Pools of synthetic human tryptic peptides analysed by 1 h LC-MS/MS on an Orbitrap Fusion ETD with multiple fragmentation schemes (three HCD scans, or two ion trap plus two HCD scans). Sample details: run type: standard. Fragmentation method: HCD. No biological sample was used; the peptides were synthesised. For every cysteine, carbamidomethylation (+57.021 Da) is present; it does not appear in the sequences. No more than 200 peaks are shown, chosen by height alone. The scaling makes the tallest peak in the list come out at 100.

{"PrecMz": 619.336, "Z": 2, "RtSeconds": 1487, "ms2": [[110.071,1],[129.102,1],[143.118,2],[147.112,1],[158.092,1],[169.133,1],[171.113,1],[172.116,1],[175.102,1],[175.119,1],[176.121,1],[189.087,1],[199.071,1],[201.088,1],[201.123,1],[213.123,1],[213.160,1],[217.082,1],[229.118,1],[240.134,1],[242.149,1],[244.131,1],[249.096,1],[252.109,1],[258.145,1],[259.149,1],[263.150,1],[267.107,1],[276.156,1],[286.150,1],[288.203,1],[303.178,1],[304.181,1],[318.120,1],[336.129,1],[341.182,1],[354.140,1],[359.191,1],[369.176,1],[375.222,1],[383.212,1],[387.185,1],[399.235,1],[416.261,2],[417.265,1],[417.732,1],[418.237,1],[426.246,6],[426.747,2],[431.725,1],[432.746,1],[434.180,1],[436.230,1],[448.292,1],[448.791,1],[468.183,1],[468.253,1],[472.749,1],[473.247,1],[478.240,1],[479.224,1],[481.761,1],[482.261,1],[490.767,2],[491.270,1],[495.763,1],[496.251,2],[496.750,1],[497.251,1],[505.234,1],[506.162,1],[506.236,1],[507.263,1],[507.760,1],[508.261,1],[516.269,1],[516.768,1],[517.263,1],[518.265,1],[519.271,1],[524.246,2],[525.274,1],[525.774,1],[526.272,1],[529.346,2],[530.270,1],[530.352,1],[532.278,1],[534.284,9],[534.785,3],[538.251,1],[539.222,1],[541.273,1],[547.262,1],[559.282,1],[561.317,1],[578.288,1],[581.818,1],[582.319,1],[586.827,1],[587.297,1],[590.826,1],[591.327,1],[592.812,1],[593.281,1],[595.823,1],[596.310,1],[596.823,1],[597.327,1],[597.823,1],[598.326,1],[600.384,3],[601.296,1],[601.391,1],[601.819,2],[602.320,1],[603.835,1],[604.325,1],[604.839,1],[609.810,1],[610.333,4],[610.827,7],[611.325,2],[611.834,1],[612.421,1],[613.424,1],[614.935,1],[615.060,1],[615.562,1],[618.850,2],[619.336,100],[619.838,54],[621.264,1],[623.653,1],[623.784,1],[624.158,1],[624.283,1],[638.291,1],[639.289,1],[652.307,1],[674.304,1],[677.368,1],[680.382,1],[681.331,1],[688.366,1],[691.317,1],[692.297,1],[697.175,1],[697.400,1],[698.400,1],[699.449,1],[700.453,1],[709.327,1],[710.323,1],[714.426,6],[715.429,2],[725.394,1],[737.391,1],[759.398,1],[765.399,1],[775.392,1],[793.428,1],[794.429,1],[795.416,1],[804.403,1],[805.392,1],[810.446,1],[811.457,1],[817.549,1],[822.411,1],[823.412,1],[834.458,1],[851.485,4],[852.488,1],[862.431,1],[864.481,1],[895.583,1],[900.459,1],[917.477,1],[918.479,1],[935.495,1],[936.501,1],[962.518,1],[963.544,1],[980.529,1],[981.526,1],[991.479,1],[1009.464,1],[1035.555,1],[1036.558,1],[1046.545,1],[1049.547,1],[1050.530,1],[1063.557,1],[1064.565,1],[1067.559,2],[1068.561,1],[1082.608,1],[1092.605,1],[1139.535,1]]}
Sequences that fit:
1. GLSEHNALLQR, probability 99%
Elemental formula: C52H88N18O17
Share of listed intensity explained: 93%
Backbone bonds with an ion: 10 of 10
Measured neutral mass: 1236.657 Da
Residues the ladder does not order: none
Identified fragments:
110.07  imm(H)
143.12  a_2
158.09  y_1-NH3
171.11  b_2
172.12  b_2 M+1
175.12  y_1
176.12  y_1 M+1
189.09  SE-CO internal
199.07  SE-H2O internal
201.12  LS internal
217.08  SE internal
240.13  b_3-H2O
242.15  LQ internal
249.10  EH-H2O internal
252.11  HN internal
258.15  b_3
259.15  b_3 M+1
267.11  EH internal
286.15  y_2-NH3
303.18  y_2
304.18  y_2 M+1
336.13  SEH-H2O internal
354.14  SEH internal
359.19  a_4
369.18  b_4-H2O
387.19  b_4
399.24  y_3-NH3
416.26  y_3
417.27  y_3 M+1
417.73  y_7-NH3++
418.24  y_7-NH3++ M+1
426.25  y_7++
426.75  y_7++ M+1
436.23  HNAL internal
468.18  SEHN internal
468.25  b_9++
481.76  y_8-H2O++
482.26  y_8-H2O++ M+1
490.77  y_8++
491.27  y_8++ M+1
496.25  a_5
497.25  a_5 M+1
506.24  b_5-H2O
524.25  b_5
525.27  y_9-H2O++
525.77  y_9-H2O++ M+1
526.27  y_9-H2O++ M+2
529.35  y_4
530.35  y_4 M+1
532.28  b_10++
534.28  y_9++
534.79  y_9++ M+1
581.82  y_10-H2O++
582.32  y_10-H2O++ M+1
590.83  y_10++
591.33  y_10++ M+1
600.38  y_5
601.39  y_5 M+1
610.33  precursor-H2O++
610.83  precursor-NH3++
611.33  precursor-NH3++ M+1
619.34  precursor++
619.84  precursor++ M+1
621.26  b_6-NH3
638.29  b_6
639.29  b_6 M+1
681.33  a_7
691.32  b_7-H2O
692.30  b_7-NH3
697.40  y_6-NH3
698.40  y_6-NH3 M+1
709.33  b_7
714.43  y_6
715.43  y_6 M+1
804.40  b_8-H2O
805.39  b_8-NH3
822.41  b_8
823.41  b_8 M+1
834.46  y_7-NH3
851.49  y_7
852.49  y_7 M+1
917.48  b_9-H2O
918.48  b_9-H2O M+1
935.50  b_9
936.50  b_9 M+1
962.52  y_8-H2O
980.53  y_8
981.53  y_8 M+1
1035.56  a_10
1036.56  a_10 M+1
1049.55  y_9-H2O
1050.53  y_9-NH3
1063.56  b_10
1064.57  b_10 M+1
1067.56  y_9
1068.56  y_9 M+1